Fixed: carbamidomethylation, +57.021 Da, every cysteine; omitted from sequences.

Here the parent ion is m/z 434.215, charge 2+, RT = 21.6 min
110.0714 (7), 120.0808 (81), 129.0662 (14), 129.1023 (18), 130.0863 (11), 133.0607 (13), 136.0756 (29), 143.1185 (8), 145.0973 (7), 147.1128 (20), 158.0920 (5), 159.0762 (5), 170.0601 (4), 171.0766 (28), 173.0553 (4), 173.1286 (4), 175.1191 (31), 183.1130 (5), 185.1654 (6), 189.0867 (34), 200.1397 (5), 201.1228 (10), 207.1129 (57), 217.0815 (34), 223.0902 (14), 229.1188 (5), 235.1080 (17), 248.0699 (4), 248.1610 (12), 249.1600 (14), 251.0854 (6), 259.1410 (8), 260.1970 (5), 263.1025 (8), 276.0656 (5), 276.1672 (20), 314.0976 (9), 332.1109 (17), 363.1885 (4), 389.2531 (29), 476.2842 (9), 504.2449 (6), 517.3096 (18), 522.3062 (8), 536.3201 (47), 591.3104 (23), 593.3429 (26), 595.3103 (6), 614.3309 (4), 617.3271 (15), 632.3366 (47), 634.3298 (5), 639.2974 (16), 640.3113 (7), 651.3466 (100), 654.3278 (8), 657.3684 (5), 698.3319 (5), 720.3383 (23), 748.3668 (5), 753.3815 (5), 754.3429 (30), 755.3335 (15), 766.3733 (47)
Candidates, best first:
1. TDDFITR (99%)
PTMs: none; Molecular formula: C37H58N10O14; Calculated monoisotopic mass: 866.4134 Da; Explained intensity: 45%; Cleavages seen: 6 of 6; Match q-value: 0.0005; Protein: Zinc finger TRAF-type-containing protein 1 (Zftraf1, P0DW87); Taxon: Mus musculus; Precursor neutral mass: 866.415 Da; Order not shown by the fragments: none
What each peak is: 120.0808 [immonium F], 158.0920 [y1-NH3], 175.1191 [y1], 189.0867 [a2], 217.0815 [b2], 235.1080 [internal DF-CO], 259.1410 [y2-NH3], 263.1025 [internal DF], 276.1672 [y2], 314.0976 [b3-H2O], 332.1109 [b3], 389.2531 [y3], 536.3201 [y4], 651.3466 [y5], 748.3668 [y6-H2O], 766.3733 [y6]

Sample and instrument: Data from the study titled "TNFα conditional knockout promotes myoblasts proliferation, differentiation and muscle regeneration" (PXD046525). Species of origin: Mus musculus. Nuclear/cytoplasmic protein kit extraction, sonication, acetone precipitation, trypsin digestion, DTT/IAA; nanoLC (EASY-nLC 1200, 25 cm C18, 90 min gradient) on Orbitrap Exploris 480 with FAIMS (-45/-65 V), DDA top-25 HCD. Experimental condition: material: primary myoblasts; genotype: floxed control (Tnf flox); time: 2 days differentiation; extract: nuclear protein fraction. Proteolysis was carried out with trypsin. Acquisition details: instrument Orbitrap Exploris 480, fragmentation HCD.